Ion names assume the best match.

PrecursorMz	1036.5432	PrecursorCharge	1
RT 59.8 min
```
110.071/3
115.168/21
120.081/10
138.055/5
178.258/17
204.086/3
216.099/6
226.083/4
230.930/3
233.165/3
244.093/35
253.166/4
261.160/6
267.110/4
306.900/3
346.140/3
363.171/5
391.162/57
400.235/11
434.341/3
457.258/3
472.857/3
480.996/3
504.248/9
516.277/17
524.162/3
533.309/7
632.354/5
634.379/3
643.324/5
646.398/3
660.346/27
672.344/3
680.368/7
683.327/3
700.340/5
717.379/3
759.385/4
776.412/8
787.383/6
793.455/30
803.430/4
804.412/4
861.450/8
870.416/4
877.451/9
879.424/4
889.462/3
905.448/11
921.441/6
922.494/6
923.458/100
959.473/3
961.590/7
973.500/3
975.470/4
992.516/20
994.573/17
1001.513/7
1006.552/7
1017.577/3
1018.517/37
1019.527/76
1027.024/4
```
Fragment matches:
533.309 y5
646.398 y6 +I
793.455 y7 +F
922.494 y8 +E
244.093 b2 +NE
391.162 b3 +F
504.248 b4 +I
660.346 b5 +R
717.379 b6 +G
804.412 b7 +S
905.448 b8 +T
516.277 y5-NH3
643.324 b5-NH3
700.340 b6-NH3
787.383 b7-NH3
216.099 a2
363.171 a3
632.354 a5
877.451 a8
1018.517 precursor-H2O
1019.527 precursor-NH3
233.165 int(FI-CO)
261.160 int(FI)
120.081 imm. F
Shortlist:
  NEFIRGSTL (99%)
Formula: C45H73N13O15; Theoretical neutral mass: 1035.5349 Da; Error: +1.0 ppm; Explained intensity: 54%; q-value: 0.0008; Species: Homo sapiens

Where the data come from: The sample was prepared from Homo sapiens. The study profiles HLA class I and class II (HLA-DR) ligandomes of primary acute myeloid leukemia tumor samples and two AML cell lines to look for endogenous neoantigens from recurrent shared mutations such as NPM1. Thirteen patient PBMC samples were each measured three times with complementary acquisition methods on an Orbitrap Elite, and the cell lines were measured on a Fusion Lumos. Experimental condition: clinical group: acute myeloid leukemia; extract: HLA-bound peptides (immunoprecipitation). The samples were not digested with a protease. Ion dissociation was performed by HCD.